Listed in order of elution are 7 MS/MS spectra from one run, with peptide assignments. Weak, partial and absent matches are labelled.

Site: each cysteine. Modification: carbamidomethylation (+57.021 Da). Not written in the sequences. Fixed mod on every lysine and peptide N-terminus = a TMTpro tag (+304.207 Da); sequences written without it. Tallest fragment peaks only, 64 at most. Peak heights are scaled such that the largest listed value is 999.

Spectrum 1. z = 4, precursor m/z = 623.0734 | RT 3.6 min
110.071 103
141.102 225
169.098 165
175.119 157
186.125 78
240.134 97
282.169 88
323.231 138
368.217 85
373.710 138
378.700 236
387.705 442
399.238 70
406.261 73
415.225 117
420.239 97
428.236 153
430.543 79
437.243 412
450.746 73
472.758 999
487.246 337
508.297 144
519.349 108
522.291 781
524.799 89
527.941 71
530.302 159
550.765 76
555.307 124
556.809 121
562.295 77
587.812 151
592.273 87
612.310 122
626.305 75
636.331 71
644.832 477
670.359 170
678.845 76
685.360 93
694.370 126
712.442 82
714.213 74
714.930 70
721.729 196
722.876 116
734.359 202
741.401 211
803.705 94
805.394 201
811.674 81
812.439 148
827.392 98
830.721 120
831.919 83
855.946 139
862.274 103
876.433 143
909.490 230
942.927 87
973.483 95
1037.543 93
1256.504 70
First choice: SGSHTVAVMNVGAPAAGM[Oxidation]NAAVR as its M+1 isotope
Assignment confidence: 0.99
Organism: Homo sapiens | Residues whose order the peaks leave open: S1-T5, G17-M18, N19-V22
Fragment matches: y1+ (175.119); y5+ (530.302); y7+ (734.359); y8+ (805.394); y9+ (876.433); y10+ (973.483); y10++ (487.246); b5++ (387.705); b6++ (437.243); b7++ (472.758); b8++ (522.291); b9++ (587.812); b10++ (644.832); b11++ (694.370); b12++ (722.876); y7-CH4SO+ (670.359); y8-CH4SO+ (741.401); y9-CH4SO+ (812.439); y10-CH4SO+ (909.490); y12-CH4SO+ (1037.543); b5-H2O++ (378.700); b6-H2O++ (428.236); b11-H2O++ (685.360); AP-CO internal (141.102); AP internal (169.098); APA internal (240.134); immonium H (110.071)

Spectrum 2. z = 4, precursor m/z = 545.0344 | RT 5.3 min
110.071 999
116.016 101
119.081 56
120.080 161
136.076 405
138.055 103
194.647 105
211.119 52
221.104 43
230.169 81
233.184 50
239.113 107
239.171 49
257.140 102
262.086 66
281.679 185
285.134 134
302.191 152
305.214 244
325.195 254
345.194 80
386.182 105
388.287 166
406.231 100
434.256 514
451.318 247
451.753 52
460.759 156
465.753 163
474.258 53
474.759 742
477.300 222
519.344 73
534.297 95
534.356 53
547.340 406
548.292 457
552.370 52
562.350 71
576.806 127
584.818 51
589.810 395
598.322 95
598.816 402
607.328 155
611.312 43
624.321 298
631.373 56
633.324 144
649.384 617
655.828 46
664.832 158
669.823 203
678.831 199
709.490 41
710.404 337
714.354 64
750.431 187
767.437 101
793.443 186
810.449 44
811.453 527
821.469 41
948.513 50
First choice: EIYTHFTCATD[Dehydrated]TK
Assignment confidence: 0.60
Close rivals: EIYTHFTCATDT[Dehydrated]K (confidence 0.30)
These differ only in where the modification sits.
Fragment matches for the first candidate: y1+ (451.318); y2+ (552.370); y3+ (649.384); y3++ (325.195); y4+ (750.431); y5+ (821.469); b1+ (434.256); b2+ (547.340); b3+ (710.404); b4+ (811.453); b5+ (948.513); b5++ (474.759); b6++ (548.292); b7++ (598.816); b8++ (678.831); b9++ (714.354); y2-H2O+ (534.356); y3-H2O+ (631.373); b4-H2O+ (793.443); b5-H2O++ (465.753); b7-H2O++ (589.810); b8-H2O++ (669.823); a2+ (519.344); TH-CO internal (211.119); TH-H2O internal (221.104); TH internal (239.113); HF-CO internal (257.140); TC internal (262.086); HF internal (285.134); THF internal (386.182); immonium H (110.071); immonium F (120.080); immonium Y (136.076); cleaved tag (305.214)

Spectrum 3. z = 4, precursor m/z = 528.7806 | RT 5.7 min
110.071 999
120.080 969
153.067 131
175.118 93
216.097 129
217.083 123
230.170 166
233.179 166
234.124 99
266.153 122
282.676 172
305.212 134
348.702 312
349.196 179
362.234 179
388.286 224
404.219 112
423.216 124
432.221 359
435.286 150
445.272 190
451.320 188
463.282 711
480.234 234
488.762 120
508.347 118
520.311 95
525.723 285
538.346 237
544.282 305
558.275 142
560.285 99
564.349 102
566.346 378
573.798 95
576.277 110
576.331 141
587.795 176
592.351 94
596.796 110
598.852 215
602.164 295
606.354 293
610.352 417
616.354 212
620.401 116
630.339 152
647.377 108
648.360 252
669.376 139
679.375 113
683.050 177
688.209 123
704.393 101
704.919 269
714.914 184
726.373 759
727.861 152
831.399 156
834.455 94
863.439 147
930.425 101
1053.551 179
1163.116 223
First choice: GTFSQLSE[Dehydrated]LHCDK
Assignment confidence: 0.35
Close rivals: GTFS[Dehydrated]QLSELHCDK (confidence 0.35); GTFSQLS[Dehydrated]ELHCDK (confidence 0.15); something unlisted (confidence 0.15)
These differ only in where the modification sits.
Organism: Homo sapiens
Fragment matches for the first candidate: y1+ (451.320); y2+ (566.346); y3+ (726.373); y4+ (863.439); y4++ (432.221); y5++ (488.762); y6++ (544.282); y7++ (587.795); b1+ (362.234); b2+ (463.282); b3+ (610.352); b12++ (831.399); y4-H2O++ (423.216); b2-H2O+ (445.272); b4-H2O+ (679.375); a2+ (435.286); SQ internal (216.097); immonium H (110.071); immonium F (120.080); cleaved tag (305.212)

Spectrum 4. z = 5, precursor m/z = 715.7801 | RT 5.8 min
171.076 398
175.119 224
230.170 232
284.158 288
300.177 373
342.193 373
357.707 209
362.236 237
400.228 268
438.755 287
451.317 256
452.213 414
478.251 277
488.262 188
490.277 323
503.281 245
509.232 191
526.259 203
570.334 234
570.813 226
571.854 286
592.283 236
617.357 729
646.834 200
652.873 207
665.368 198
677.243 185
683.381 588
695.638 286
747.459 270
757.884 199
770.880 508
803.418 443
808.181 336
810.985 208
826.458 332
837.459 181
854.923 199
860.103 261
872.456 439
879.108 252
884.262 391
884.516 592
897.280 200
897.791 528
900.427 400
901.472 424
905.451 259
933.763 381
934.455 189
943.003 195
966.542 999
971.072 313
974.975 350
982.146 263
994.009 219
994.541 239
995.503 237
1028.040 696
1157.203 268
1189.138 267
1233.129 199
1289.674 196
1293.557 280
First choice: GPTGPIGP[Oxidation]P[Oxidation]GPAGQP[Oxidation]GDKGEGGAP[Oxidation]GLP[Oxidation]GIAGPR
Assignment confidence: 0.25
Close rivals: GPTGPIGPP[Oxidation]GP[Oxidation]AGQP[Oxidation]GDKGEGGAP[Oxidation]GLP[Oxidation]GIAGPR (confidence 0.15); something unlisted (confidence 0.60)
These differ only in where the modification sits.
Fragment matches for the first candidate: y1+ (175.119); y4+ (400.228); y6+ (570.334); y7+ (683.381); y7++ (342.193); y10+ (966.542); y17++ (943.003); y19++ (1028.040); y23+++ (803.418); y24++ (1233.129); y25++ (1289.674); y25+++ (860.103); y26+++ (897.791); b1+ (362.236); b4+ (617.357); b7+ (884.516); IGP[Oxidation] internal (284.158); P[Oxidation]P[Oxidation]GPA internal (452.213); P[Oxidation]P[Oxidation]GPAG internal (509.232)

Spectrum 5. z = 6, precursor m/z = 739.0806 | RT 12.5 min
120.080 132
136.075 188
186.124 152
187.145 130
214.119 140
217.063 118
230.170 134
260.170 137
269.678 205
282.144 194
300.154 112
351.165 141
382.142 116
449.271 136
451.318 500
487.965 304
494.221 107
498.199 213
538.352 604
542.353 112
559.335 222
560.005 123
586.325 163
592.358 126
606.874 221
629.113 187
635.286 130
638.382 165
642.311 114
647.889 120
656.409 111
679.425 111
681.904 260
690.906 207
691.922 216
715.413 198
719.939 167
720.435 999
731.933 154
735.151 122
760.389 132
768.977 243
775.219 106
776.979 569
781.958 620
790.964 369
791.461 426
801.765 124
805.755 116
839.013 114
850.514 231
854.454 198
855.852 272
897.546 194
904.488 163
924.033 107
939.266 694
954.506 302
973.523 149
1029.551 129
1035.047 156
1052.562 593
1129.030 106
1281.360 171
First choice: KVQGAGGSSVTLVAEVNVSQTVDADRLDLEELSK as its M+2 isotope
Assignment confidence: 0.60
Close rivals: something unlisted (confidence 0.40)
Fragment matches: y1+ (451.318); y2+ (538.352); y2++ (269.678); y12++ (854.454); y14++ (954.506); b9++ (690.906); b11++ (790.964); b8-H2O++ (638.382); b9-H2O++ (681.904); b11-H2O++ (781.958); VAE-H2O internal (282.144); VAE internal (300.154); b11++ M+1 (791.461)

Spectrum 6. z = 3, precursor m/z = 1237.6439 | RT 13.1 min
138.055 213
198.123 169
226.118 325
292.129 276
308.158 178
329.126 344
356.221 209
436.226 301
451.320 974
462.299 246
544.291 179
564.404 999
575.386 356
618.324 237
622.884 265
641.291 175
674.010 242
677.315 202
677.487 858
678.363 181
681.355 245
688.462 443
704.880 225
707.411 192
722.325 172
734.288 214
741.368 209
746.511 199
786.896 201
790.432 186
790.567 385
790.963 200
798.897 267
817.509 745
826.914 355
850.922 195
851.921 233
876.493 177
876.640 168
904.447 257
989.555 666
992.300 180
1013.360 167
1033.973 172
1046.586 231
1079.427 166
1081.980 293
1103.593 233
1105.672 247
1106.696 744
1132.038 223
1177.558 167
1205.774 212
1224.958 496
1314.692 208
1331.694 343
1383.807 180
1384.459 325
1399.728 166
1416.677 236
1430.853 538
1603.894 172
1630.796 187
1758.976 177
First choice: RLLEGDGGPN[Deamidated]TGGMGAYCPAPQVSNDLLLK as its M+1 isotope
Assignment confidence: 0.90
Organism: Homo sapiens | Residues whose order the peaks leave open: R1-N10, T11-Y17, C18-A20, P21-D26
Fragment matches: y1+ (451.320); y2+ (564.404); y3+ (677.487); y4+ (790.567); y10+ (1430.853); y13+ (1758.976); b10+ (1314.692); y10-NH3++ (707.411); y12-H2O++ (790.963); b15-NH3++ (850.922); GAY internal (292.129); CPA internal (329.126); LLE internal (356.221); PQVSND internal (641.291)

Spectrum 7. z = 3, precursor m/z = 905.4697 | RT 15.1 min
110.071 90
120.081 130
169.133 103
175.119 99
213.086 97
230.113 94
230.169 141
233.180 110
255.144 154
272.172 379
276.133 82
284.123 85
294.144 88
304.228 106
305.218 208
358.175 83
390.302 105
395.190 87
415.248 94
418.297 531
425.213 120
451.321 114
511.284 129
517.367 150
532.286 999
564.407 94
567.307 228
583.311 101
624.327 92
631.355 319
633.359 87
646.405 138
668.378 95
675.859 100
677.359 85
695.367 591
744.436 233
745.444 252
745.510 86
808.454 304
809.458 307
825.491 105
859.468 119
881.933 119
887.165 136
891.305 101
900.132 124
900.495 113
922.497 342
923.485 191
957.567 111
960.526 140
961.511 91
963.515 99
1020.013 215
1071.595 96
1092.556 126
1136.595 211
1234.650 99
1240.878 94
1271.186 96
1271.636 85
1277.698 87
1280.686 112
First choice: FDGALNVDLTEFQTN[Deamidated]LVPYPR
Assignment confidence: 0.40
Close rivals: something unlisted (confidence 0.60)
Fragment matches: y1+ (175.119); y2+ (272.172); y4+ (532.286); y5+ (631.355); y6+ (744.436); y7+ (859.468); y8+ (960.526); b2+ (567.307); b3+ (624.327); b4+ (695.367); b5+ (808.454); b6+ (922.497); b8+ (1136.595); y2-NH3+ (255.144); b4-H2O+ (677.359); QT internal (230.113); FQ internal (276.133); PYP internal (358.175); immonium F (120.081); b5+ M+1 (809.458)

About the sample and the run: The sample was prepared from Homo sapiens. Peptides were produced with trypsin as the protease. MS2 spectra: HCD, acquired on Orbitrap Astral.